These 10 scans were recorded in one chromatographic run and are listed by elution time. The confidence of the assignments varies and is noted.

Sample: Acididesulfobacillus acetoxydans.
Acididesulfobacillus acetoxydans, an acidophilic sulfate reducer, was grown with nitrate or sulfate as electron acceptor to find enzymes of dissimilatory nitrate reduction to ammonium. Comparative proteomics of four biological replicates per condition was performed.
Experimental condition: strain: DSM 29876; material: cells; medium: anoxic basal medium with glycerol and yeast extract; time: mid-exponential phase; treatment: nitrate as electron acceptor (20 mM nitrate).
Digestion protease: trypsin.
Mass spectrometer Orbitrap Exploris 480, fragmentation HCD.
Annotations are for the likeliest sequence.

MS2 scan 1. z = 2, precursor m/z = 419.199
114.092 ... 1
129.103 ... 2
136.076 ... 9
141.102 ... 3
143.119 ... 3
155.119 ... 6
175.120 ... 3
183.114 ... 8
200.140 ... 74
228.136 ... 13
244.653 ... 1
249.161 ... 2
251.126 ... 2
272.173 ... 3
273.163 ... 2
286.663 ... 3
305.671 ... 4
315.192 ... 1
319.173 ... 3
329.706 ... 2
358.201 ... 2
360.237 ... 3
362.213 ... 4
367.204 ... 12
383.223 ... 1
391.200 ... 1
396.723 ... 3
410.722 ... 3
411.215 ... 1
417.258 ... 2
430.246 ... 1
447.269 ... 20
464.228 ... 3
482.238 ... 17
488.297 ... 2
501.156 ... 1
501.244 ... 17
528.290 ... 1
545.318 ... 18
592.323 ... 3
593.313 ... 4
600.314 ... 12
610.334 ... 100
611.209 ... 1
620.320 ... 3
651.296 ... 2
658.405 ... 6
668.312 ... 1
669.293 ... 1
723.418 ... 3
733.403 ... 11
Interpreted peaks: 175.120 -> y1 +R, 136.076 -> Y immonium
Peptide: GEAAGGGYR - 0.60; alternatively other - 0.40

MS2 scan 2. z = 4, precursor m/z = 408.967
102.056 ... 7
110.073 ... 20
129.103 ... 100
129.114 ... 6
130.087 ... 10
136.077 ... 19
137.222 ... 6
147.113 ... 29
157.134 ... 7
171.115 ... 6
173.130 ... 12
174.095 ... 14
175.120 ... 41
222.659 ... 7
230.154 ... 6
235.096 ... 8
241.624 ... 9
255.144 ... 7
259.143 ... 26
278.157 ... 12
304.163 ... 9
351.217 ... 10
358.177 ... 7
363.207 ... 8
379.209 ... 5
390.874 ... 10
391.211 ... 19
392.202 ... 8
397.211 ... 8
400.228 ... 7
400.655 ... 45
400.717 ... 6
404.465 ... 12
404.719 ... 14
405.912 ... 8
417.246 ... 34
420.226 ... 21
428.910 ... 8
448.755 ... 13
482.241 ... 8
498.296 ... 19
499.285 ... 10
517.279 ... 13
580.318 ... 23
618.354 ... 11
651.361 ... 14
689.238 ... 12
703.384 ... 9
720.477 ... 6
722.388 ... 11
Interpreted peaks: 175.120 -> y1 +R, 304.163 -> y2 +E, 417.246 -> y3 +L, 580.318 -> y4 +Y, 651.361 -> y5 +A, 722.388 -> y6 +A, 482.241 -> b4, 241.624 -> b4^2, 400.228 -> y3-17, 517.279 -> y9-17^2, 404.465 -> p-18^4, 102.056 -> E immonium, 110.073 -> H immonium, 129.114 -> R immonium, 136.077 -> Y immonium, 404.719 -> p-18^4 isotope
Peptide: SKEHTAEKAAYLER - 0.90
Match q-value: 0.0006
Stretches of unproven order: S1-H4, T5-K8

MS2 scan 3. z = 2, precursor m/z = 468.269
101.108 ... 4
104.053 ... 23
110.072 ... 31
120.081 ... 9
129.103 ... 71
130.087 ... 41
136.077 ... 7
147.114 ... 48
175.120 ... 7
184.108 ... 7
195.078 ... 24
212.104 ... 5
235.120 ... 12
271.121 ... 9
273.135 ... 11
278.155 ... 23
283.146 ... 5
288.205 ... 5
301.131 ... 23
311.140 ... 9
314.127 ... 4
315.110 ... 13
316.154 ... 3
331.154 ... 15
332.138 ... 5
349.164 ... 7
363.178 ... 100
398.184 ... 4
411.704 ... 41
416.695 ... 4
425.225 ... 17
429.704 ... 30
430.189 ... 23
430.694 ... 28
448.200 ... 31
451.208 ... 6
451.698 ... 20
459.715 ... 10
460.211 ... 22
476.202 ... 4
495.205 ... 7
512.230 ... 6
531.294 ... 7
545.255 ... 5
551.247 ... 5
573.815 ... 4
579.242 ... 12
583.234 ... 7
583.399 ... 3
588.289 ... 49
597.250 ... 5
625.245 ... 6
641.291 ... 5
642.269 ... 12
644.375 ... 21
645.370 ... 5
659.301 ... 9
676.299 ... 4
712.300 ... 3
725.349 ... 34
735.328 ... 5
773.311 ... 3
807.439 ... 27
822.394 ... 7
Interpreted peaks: 175.120 -> y1 +R, 288.205 -> y2 +L, 531.294 -> y4 +NE, 644.375 -> y5 +L, 807.439 -> y6 +Y, 316.154 -> b5-17^2, 101.108 -> a1, 136.077 -> Y immonium
Peptide: KYLNELR - 0.90
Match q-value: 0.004
Stretches of unproven order: N4-E5
Further peaks fit a co-eluting peptide: NPHYFMK (2+, m/z 468.73): 147.114 -> y1, 212.104 -> b2, 278.155 -> y2, 349.164 -> b3, 425.225 -> y3, 512.230 -> b4, 588.289 -> y4, 659.301 -> b5, 725.349 -> y5

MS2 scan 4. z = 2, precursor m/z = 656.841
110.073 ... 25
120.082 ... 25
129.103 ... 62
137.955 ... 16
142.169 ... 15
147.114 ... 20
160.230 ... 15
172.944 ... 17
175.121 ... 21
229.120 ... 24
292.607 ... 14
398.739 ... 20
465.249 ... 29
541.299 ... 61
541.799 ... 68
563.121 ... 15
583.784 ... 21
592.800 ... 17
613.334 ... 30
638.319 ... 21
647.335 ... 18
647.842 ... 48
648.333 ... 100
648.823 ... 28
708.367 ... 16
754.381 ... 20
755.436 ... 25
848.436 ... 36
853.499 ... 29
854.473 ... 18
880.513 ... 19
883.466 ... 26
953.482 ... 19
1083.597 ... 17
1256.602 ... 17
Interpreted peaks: 147.114 -> y1 +K, 465.249 -> y4 +FNG, 708.367 -> y6 +KD, 848.436 -> b7, 583.784 -> b10^2 +FNG, 129.103 -> y1-18, 647.842 -> p-18^2, 648.333 -> p-17^2, 120.082 -> F immonium
Peptide: RYGLDKDFNGK - 0.90
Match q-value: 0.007
Stretches of unproven order: R1-D5, K6-D7, F8-G10

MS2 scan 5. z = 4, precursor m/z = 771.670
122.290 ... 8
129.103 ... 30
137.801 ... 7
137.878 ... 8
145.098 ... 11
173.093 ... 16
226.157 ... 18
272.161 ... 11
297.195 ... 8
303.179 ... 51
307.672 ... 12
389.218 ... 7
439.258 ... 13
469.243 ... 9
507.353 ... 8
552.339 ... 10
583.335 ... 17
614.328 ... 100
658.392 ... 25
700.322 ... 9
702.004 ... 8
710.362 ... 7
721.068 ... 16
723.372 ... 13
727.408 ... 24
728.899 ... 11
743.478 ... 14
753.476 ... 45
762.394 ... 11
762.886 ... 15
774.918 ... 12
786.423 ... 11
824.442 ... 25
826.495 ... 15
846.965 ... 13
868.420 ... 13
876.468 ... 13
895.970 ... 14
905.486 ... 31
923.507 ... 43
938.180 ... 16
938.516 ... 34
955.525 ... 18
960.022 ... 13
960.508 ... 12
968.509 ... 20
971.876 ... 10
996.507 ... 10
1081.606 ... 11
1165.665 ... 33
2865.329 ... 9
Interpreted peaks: 303.179 -> y2 +QR, 614.328 -> y5 +PVD, 307.672 -> y5^2, 727.408 -> y6 +I, 955.525 -> y8 +EV, 1165.665 -> y10 +PL, 583.335 -> y10^2, 846.965 -> y16^2, 968.509 -> y18^2 +NE, 721.068 -> y20^3 +PK, 938.180 -> y26^3, 173.093 -> b2 +TA, 272.161 -> b3 +V, 723.372 -> b7, 824.442 -> b8 +T, 923.507 -> b9 +V, 895.970 -> b18^2, 786.423 -> b23^3, 905.486 -> b9-18, 145.098 -> a2, 226.157 -> PK internal, 297.195 -> PAK internal, 439.258 -> PLEV internal, 469.243 -> PKNE internal, 552.339 -> PLEVI internal, 938.516 -> y26^3 isotope
Peptide: TAVVSHQTVPKNESGSPAKPLEVIPVDQR - 0.90
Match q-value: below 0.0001
Stretches of unproven order: T1-A2, V4-Q7, P10-K11, N12-E13, S14-A18, P20-L21, E22-V23, P25-D27, Q28-R29

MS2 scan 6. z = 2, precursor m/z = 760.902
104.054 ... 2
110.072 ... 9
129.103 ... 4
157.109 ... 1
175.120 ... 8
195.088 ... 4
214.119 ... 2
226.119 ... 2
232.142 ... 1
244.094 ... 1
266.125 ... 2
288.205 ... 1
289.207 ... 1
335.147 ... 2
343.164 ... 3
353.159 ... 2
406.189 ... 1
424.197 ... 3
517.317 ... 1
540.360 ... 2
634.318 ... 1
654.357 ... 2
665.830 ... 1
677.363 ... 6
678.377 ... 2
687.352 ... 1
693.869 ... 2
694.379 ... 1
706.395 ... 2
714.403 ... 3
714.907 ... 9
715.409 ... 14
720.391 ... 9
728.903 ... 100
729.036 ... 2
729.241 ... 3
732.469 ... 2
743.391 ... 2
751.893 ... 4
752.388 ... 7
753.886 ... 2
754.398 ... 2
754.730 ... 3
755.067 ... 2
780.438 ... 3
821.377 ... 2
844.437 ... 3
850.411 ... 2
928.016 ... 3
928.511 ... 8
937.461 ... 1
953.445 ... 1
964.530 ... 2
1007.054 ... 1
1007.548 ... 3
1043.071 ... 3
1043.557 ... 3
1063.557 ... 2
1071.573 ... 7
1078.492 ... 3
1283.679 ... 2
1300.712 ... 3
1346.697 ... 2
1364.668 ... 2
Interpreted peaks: 175.120 -> y1 +R, 677.363 -> y5, 953.445 -> y7 +M[+15.9949]E, 844.437 -> b7, 1346.697 -> b11, 157.109 -> y1-18, 780.438 -> b7-64, 728.903 -> p-64^2, 751.893 -> p-18^2, 752.388 -> p-17^2, 104.054 -> M immonium
Peptide: RNLALM[+15.9949]EPYLER - 0.90
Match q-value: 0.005
Stretches of unproven order: R1-L5, M6-E7, P8-E11
Further peaks fit a co-eluting peptide: HGASAPLTDPTTQAVKEIERR (3+, m/z 759.74): 195.088 -> b2, 266.125 -> b3, 353.159 -> b4, 424.197 -> b5, 850.411 -> b9

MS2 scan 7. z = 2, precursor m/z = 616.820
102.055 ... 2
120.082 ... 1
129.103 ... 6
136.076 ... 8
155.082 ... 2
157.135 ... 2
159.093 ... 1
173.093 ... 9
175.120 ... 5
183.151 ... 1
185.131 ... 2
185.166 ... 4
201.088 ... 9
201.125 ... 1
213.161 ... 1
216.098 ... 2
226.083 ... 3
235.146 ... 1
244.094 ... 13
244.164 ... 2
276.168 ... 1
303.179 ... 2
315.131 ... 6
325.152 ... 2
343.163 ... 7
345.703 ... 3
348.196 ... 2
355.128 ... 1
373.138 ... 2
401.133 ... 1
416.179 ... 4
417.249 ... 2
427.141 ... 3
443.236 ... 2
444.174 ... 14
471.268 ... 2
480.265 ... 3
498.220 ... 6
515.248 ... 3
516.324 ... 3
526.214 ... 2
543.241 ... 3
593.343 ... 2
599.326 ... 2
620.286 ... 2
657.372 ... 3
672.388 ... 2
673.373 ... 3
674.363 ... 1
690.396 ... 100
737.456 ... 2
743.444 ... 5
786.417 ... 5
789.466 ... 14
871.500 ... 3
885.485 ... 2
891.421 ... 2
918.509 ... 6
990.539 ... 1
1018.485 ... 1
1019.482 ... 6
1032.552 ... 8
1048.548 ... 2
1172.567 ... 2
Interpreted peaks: 175.120 -> y1 +R, 276.168 -> y2 +T, 593.343 -> y5 +IGF, 690.396 -> y6 +P, 345.703 -> y6^2, 789.466 -> y7 +V, 918.509 -> y8 +E, 1032.552 -> y9 +N, 201.088 -> b2 +AE, 315.131 -> b3 +N, 444.174 -> b4 +E, 543.241 -> b5 +V, 672.388 -> y6-18, 673.373 -> y6-17, 526.214 -> b5-17, 173.093 -> a2, 416.179 -> a4, 515.248 -> a5, 216.098 -> EN-28 internal, 226.083 -> EN-18 internal, 244.094 -> EN internal, 325.152 -> NEV-18 internal, 343.163 -> NEV internal, 355.128 -> ENE-18 internal, 373.138 -> ENE internal, 102.055 -> E immonium, 120.082 -> F immonium
Peptide: AENEVPIGFTR - 0.99
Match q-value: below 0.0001
Stretches of unproven order: A1-E2, I7-F9
Further peaks fit a co-eluting peptide: ALYVETIGNPR (2+, m/z 616.84): 185.131 -> b2, 348.196 -> b3, 443.236 -> y4, 657.372 -> y6, 786.417 -> y7, 885.485 -> y8, 1048.548 -> y9

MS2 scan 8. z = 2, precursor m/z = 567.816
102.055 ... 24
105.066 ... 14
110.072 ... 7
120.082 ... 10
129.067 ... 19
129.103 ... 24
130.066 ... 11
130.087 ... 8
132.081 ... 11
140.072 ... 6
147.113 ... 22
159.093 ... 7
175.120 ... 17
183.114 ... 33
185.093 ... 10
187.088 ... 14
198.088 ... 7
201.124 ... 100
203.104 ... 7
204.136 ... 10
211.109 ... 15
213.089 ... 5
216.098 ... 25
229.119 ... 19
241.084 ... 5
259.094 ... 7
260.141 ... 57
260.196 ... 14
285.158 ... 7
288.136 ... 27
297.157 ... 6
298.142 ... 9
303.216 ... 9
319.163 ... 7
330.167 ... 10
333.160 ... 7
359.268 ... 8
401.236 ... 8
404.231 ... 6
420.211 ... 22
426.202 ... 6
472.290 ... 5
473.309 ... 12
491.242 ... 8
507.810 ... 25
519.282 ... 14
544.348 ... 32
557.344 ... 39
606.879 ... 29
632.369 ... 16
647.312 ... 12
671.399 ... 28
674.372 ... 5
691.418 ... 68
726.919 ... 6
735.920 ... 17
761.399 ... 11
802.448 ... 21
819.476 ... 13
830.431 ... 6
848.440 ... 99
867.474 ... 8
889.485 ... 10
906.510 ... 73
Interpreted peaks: 147.113 -> y1 +K, 260.196 -> y2 +L, 359.268 -> y3 +V, 473.309 -> y4 +N, 544.348 -> y5 +A, 691.418 -> y6 +F, 819.476 -> y7 +Q, 906.510 -> y8 +S, 229.119 -> b2 +EV, 129.103 -> y1-18, 130.087 -> y1-17, 802.448 -> y7-17, 889.485 -> y8-17, 211.109 -> b2-18, 298.142 -> b3-18, 426.202 -> b4-18, 102.055 -> a1, 201.124 -> a2, 285.158 -> ANV internal, 333.160 -> FAN internal, 120.082 -> F immonium
Peptide: EVSQFANVLK - 0.99
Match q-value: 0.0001
Stretches of unproven order: E1-V2
Further peaks fit a co-eluting peptide: TWSELVTDGK (2+, m/z 568.28): 204.136 -> y2, 288.136 -> b2, 319.163 -> y3, 420.211 -> y4, 519.282 -> y5, 632.369 -> y6, 848.440 -> y8

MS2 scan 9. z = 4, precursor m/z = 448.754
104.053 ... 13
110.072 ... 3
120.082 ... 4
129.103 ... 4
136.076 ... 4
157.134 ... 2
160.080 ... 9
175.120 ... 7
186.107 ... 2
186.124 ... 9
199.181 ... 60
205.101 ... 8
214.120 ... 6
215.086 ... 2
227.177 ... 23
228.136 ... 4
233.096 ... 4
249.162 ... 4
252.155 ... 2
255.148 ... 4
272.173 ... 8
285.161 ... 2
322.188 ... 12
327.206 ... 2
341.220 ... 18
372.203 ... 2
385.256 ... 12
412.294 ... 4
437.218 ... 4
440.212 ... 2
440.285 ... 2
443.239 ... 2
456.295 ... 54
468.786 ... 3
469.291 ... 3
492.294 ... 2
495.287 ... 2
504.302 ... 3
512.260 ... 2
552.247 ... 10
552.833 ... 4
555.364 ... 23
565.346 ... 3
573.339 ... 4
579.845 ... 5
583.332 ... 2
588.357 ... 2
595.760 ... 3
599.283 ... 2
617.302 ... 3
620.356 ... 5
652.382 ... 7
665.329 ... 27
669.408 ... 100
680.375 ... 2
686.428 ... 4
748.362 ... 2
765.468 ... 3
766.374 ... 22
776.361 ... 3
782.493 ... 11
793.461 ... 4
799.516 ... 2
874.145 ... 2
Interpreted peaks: 175.120 -> y1 +R, 573.339 -> y5, 686.428 -> y6 +L, 799.516 -> y7 +L, 468.786 -> y8^2 +H, 504.302 -> y9^2 +A, 552.833 -> y10^2 +P, 588.357 -> y11^2 +A, 372.203 -> b3 +RQS, 443.239 -> b4 +A, 617.302 -> b6 +SS, 669.408 -> y6-17, 782.493 -> y7-17, 579.845 -> y11-17^2, 512.260 -> b5-18, 599.283 -> b6-18, 110.072 -> H immonium, 469.291 -> y8^2 isotope
Peptide: RQSASSAPAHLLAVIDR - 0.90
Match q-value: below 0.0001
Stretches of unproven order: R1-S3, A13-D16
Further peaks fit a co-eluting peptide: LLNVALPR (2+, m/z 448.29): 227.177 -> b2, 272.173 -> y2, 341.220 -> b3, 385.256 -> y3, 456.295 -> y4, 555.364 -> y5

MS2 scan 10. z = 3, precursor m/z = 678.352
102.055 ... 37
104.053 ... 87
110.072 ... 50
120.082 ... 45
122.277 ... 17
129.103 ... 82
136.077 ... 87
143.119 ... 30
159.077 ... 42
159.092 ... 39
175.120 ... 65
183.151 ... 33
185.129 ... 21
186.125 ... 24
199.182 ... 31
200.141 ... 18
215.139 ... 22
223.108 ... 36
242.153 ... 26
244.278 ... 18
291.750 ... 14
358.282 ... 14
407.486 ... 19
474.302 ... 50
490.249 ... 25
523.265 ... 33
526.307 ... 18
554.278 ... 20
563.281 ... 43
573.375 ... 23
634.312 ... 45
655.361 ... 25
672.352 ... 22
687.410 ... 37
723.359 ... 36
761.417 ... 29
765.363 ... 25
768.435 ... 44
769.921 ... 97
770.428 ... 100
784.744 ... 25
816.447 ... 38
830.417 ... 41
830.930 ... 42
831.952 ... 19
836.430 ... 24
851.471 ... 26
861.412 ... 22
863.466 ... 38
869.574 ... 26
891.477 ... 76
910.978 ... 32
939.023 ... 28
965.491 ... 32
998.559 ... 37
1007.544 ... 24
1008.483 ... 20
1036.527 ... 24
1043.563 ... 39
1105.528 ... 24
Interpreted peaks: 175.120 -> y1 +R, 723.359 -> y5, 965.491 -> y7 +EL, 1036.527 -> y8 +A, 523.265 -> b5, 816.447 -> b8-18, 490.249 -> b9-18^2, 672.352 -> p-18^3, 102.055 -> E immonium, 110.072 -> H immonium, 120.082 -> F immonium, 136.077 -> Y immonium, 159.092 -> W immonium
Peptide: HVQTGPLTYAELSQWFR - 0.90
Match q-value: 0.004
Stretches of unproven order: H1-G5, P6-Y9, E11-L12, S13-F16